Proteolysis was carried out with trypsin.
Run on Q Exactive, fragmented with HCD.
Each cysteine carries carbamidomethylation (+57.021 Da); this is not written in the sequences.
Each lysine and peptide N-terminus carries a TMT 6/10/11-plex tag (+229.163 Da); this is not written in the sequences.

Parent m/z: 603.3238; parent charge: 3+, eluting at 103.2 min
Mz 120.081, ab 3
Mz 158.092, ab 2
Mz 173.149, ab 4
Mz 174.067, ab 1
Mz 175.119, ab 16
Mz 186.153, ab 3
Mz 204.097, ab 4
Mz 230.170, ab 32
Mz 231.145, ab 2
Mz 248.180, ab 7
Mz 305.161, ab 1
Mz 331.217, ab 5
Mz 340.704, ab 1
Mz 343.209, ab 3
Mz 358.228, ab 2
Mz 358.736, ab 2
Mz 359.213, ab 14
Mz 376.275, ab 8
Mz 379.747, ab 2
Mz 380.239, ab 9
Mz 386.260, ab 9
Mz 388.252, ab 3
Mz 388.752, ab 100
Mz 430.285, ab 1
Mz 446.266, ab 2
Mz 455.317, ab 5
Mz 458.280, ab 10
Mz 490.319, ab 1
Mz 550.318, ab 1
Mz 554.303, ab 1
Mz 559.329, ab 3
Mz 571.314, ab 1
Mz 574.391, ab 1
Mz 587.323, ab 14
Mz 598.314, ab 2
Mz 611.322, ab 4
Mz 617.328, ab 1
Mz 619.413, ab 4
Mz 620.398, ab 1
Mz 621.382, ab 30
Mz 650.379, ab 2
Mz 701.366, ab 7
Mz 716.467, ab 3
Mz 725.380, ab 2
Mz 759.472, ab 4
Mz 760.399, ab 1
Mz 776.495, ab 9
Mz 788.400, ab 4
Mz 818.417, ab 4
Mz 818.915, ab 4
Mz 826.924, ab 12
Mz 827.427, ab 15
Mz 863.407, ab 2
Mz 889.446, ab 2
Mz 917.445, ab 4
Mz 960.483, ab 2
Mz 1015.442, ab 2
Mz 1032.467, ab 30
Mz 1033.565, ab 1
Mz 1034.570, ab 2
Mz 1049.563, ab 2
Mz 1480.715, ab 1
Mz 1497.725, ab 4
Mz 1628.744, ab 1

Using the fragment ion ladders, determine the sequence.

The neutral mass calculated from the precursor m/z 603.3238 and charge 3+ is 1806.950 Da.

b series, read from the N-terminus, starting from a proton (1.007):
b1 359.213: +358.206 = E with the terminal +229.16
b2 458.280: +99.067 = V
b3 587.323: +129.043 = E
b4 701.366: +114.043 = N
b5 788.400: +87.034 = S
b6 917.445: +129.045 = E
b7 1032.467: +115.022 = D
The whole peptide (MH+ - H2O) lies 757.48 above the last b ion, matching an open gap

Partial sequence: EVENSED<gap 757.48>.

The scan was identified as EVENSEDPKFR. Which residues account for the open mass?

757.48 = PK[TMT6plex]FR (calculated 757.480)
Whole peptide: calculated 1806.952 Da, measured 1806.950.

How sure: 99%
Peak labels: y1 (175.119), y4 (776.495), y4++ (388.752), y5++ (446.266), y7++ (554.303), y8++ (611.322), y10++ (725.380), b1 (359.213), b2 (458.280), b3 (587.323), b4 (701.366), b5 (788.400), b6 (917.445), b7 (1032.467), y1-NH3 (158.092), y2-NH3 (305.161), y4-NH3 (759.472), y4-NH3++ (380.239), b7-NH3 (1015.442), a1 (331.217), a2 (430.285), a3 (559.329), a5 (760.399), a6 (889.446), internal PK (455.317), Imm-F (120.081), tag ion (230.170)